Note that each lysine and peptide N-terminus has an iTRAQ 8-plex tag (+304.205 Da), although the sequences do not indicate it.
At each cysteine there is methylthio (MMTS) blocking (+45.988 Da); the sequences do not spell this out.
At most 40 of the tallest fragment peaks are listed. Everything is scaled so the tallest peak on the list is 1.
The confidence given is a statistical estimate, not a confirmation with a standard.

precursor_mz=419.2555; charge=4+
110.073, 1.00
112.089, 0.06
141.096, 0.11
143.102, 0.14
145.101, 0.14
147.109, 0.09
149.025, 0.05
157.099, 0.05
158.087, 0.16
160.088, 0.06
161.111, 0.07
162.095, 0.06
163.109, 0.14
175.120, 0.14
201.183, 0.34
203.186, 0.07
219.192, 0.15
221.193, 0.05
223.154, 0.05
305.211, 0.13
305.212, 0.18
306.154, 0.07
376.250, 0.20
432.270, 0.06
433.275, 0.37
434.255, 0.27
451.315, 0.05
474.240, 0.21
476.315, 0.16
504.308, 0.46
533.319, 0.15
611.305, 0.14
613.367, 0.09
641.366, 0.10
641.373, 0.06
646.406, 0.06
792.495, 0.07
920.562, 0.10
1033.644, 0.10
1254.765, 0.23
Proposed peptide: AGAHLQGGAKR
ID confidence: near certain
Mods: only the fixed ones
Formula: C58[13C]14H124N24[15N]2O19
Calculated monoisotopic mass: 1672.9946 Da
Intensity explained: 48%
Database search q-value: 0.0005
Protein match: Glyceraldehyde-3-phosphate dehydrogenase (GAPDH, P04406)
Observed mass: 1672.993 Da
Assignments:
110.073: Imm-H
175.120: y1+
305.212: whole tag
376.250: b1+
433.275: b2+
476.315: a3+
504.308: b3+
641.366: b4+
641.373: y10-NH3++
792.495: y5+
920.562: y6+
1033.644: y7+

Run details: Species of origin: Homo sapiens. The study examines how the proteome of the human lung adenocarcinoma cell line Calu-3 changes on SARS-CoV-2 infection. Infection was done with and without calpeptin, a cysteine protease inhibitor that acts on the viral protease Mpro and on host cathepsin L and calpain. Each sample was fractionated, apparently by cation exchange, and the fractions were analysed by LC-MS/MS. Conditions of this sample: strain: Calu-3; material: cells. Enzyme: trypsin. Spectrometer: TripleTOF 5600.